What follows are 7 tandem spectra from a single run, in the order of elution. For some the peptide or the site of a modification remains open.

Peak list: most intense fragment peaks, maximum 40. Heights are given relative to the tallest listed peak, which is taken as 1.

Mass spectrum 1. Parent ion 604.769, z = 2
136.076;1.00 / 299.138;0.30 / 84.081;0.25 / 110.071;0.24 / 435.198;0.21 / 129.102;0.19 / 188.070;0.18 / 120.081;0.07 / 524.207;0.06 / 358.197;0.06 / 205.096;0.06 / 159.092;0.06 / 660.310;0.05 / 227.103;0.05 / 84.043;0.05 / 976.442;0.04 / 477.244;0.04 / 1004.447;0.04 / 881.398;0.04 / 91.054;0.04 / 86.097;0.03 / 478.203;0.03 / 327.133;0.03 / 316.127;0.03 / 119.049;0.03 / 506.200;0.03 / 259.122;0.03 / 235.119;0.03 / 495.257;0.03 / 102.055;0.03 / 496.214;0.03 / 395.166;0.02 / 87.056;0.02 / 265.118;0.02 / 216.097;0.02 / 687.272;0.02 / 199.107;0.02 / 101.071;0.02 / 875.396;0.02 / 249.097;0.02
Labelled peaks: [(205.096, "y1 +W"), (435.198, "b3 +RYD"), (660.310, "b5 +PQ"), (875.396, "b7 +TN"), (1004.447, "b8 +E"), (316.127, "y2-18"), (976.442, "a8"), (216.097, "TN internal"), (84.043, "immonium E-18"), (87.056, "immonium N"), (101.071, "immonium Q"), (102.055, "immonium E"), (136.076, "immonium Y"), (159.092, "immonium W")]
Likeliest peptide: RYDPQTNEW - near certain, 99%
Formula: C53H73N15O18 | Backbone bonds with an ion: 4 of 8 | Protein: Kelch-like protein 20 (KLHL20, Q9Y2M5) | Protein's organism: Homo sapiens

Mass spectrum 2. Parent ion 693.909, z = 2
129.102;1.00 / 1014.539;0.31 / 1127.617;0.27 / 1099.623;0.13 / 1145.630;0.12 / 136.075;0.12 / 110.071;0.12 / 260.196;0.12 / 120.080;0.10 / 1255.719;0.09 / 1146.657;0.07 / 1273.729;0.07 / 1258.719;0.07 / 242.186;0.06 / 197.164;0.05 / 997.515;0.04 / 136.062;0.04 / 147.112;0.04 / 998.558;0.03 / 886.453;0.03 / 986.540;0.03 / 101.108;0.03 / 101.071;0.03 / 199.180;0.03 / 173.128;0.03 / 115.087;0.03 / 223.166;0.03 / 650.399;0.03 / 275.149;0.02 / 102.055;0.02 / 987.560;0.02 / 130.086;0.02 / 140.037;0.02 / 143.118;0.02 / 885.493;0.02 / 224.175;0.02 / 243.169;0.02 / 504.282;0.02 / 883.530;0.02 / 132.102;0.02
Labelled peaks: [(132.102, "y1 +L"), (260.196, "y2 +K"), (883.530, "y7"), (998.558, "y8 +D"), (1145.630, "y9 +F"), (1258.719, "y10 +L"), (242.186, "b2 +KL"), (504.282, "b4 +FD"), (885.493, "b7 +RPQ"), (1014.539, "b8 +E"), (1127.617, "b9 +L"), (1255.719, "b10 +K"), (243.169, "y2-17"), (224.175, "b2-18"), (997.515, "b8-17"), (101.108, "a1"), (986.540, "a8"), (1099.623, "a9"), (101.071, "immonium Q"), (102.055, "immonium E"), (120.080, "immonium F")]
Likeliest peptide: KLFDRPQELKL - near certain, 99%
Formula: C64H107N17O17 | Backbone bonds with an ion: 8 of 10 | Protein: DENN domain-containing protein 4C (DENND4C, Q5VZ89) | Protein's organism: Homo sapiens

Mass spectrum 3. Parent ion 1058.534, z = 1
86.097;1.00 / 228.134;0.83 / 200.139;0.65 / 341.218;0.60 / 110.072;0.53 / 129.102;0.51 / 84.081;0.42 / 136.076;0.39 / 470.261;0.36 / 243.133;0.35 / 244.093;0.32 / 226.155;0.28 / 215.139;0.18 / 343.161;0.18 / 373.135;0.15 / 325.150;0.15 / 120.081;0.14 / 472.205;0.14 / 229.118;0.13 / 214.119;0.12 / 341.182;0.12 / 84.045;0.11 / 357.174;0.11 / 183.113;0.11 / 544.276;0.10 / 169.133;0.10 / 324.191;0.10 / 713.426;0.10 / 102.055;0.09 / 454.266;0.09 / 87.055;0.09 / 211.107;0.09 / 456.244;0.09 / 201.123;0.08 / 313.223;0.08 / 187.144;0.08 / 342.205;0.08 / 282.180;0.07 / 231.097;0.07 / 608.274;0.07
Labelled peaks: [(228.134, "b2 +NL"), (341.218, "b3 +I"), (470.261, "b4 +E"), (229.118, "y2-18"), (472.205, "y4-18"), (87.055, "a1"), (200.139, "a2"), (313.223, "a3"), (214.119, "VN internal"), (215.139, "IE-28 internal"), (243.133, "IE internal"), (244.093, "NE internal"), (324.191, "IEV-18 internal"), (325.150, "EVN-18 internal"), (342.205, "IEV internal"), (343.161, "EVN internal"), (373.135, "NEE internal"), (456.244, "IEVN internal"), (84.045, "immonium E-18"), (86.097, "immonium L/I"), (102.055, "immonium E")]
Likeliest peptide: NLIEVNEEV - very likely, 90%
Formula: C45H75N11O18 | Backbone bonds with an ion: 3 of 8 | Protein: Vacuolar fusion protein CCZ1 homolog (CCZ1, P86791) | Protein's organism: Homo sapiens

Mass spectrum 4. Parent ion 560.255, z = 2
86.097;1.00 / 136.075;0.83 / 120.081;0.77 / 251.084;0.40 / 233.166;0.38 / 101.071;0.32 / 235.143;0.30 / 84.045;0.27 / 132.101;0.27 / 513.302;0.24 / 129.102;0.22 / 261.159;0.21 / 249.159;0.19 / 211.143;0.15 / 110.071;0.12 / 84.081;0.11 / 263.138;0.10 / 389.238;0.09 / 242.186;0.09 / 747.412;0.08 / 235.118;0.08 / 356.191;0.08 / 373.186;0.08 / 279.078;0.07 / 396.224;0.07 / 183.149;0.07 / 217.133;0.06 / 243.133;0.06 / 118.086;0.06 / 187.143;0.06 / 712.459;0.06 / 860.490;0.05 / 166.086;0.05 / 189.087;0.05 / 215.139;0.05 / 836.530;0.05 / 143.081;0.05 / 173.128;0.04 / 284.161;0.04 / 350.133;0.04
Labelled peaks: [(132.101, "y1 +I"), (263.138, "b2 +VY"), (215.139, "y2-18"), (235.143, "a2"), (189.087, "ST internal"), (251.084, "CF internal"), (350.133, "YAD internal"), (86.097, "immonium L/I"), (120.081, "immonium F"), (136.075, "immonium Y")]
Likeliest peptide: VYADTCFSTI - toss-up, 60%

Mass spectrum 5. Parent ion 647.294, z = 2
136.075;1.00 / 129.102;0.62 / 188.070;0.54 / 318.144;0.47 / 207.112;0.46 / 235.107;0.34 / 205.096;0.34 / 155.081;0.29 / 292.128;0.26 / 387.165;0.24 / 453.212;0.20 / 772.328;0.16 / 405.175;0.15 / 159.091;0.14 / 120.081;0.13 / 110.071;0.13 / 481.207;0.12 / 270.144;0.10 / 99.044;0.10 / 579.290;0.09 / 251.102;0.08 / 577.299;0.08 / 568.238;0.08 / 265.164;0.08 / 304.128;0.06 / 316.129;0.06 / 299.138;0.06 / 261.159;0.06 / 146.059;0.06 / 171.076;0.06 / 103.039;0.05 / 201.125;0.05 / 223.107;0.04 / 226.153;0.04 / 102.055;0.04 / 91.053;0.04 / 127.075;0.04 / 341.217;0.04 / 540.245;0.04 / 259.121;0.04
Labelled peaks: [(205.096, "y1 +W"), (292.128, "y2 +S"), (772.328, "y6"), (235.107, "b2 +AY"), (304.128, "b3-18"), (405.175, "b4-18"), (207.112, "a2"), (155.081, "PG internal"), (201.125, "TV internal"), (223.107, "YS-28 internal"), (251.102, "YS internal"), (318.144, "PGY internal"), (481.207, "PGYY internal"), (568.238, "PGYYS internal"), (136.075, "immonium Y"), (159.091, "immonium W")]
Likeliest peptide: AYSTVPGYYSW - very likely, 90%
Formula: C63H80N12O18 | Backbone bonds with an ion: 4 of 10 | Protein: Caspase-7 (CASP7, P55210) | Protein's organism: Homo sapiens

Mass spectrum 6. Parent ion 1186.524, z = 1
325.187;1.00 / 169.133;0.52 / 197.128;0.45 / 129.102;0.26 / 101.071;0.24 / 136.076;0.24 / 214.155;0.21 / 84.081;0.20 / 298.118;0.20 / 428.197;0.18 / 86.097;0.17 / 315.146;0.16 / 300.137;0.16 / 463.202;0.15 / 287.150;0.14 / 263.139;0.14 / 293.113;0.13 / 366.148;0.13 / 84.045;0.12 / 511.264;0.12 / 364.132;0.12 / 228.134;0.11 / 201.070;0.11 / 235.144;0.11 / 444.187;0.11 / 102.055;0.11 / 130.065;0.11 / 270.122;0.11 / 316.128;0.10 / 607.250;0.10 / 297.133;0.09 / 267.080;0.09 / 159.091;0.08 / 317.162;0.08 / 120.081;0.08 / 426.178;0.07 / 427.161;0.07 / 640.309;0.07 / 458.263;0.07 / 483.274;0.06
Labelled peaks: [(263.139, "b2 +VY"), (366.148, "b3 +C"), (463.202, "b4 +P"), (293.113, "y2-18"), (607.250, "y4-18"), (235.144, "a2"), (84.045, "immonium E-18"), (101.071, "immonium Q"), (102.055, "immonium E"), (136.076, "immonium Y"), (159.091, "immonium W")]
Likeliest peptide: VYCPVQWEY - very likely, 90%
Formula: C57H75N11O15S | Backbone bonds with an ion: 3 of 8 | Protein: Glutamine--tRNA ligase (QARS1, P47897) | Protein's organism: Homo sapiens

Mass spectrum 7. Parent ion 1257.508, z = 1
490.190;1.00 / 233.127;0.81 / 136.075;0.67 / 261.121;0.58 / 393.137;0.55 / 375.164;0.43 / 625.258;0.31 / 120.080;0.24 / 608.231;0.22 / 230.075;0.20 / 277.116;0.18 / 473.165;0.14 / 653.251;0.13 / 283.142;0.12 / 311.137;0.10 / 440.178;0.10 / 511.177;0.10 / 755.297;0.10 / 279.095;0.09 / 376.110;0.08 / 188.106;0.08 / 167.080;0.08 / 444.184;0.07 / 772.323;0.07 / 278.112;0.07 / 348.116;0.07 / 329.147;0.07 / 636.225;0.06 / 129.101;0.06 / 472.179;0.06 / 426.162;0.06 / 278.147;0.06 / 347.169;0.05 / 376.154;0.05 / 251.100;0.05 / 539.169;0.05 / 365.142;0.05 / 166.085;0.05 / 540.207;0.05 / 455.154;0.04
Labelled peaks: [(166.085, "y1 +F"), (329.147, "y2 +Y"), (261.121, "b2 +PY"), (375.164, "b3 +N"), (490.190, "b4 +D"), (653.251, "b5 +Y"), (311.137, "y2-18"), (440.178, "y3-18"), (472.179, "b4-18"), (473.165, "b4-17"), (636.225, "b5-17"), (233.127, "a2"), (347.169, "a3"), (625.258, "a5"), (230.075, "ND internal"), (251.100, "DY-28 internal"), (277.116, "FE internal"), (278.112, "YN internal"), (279.095, "DY internal"), (393.137, "YND internal"), (426.162, "DYF internal"), (540.207, "NDYF internal"), (120.080, "immonium F"), (136.075, "immonium Y")]
Likeliest peptide: PYNDYFEYF - near certain, 99%
Formula: C63H72N10O18 | Backbone bonds with an ion: 6 of 8

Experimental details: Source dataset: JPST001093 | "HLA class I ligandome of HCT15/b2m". Sample organism: Homo sapiens. The analysis was done without digesting the sample with a protease. Source instrument: Q Exactive.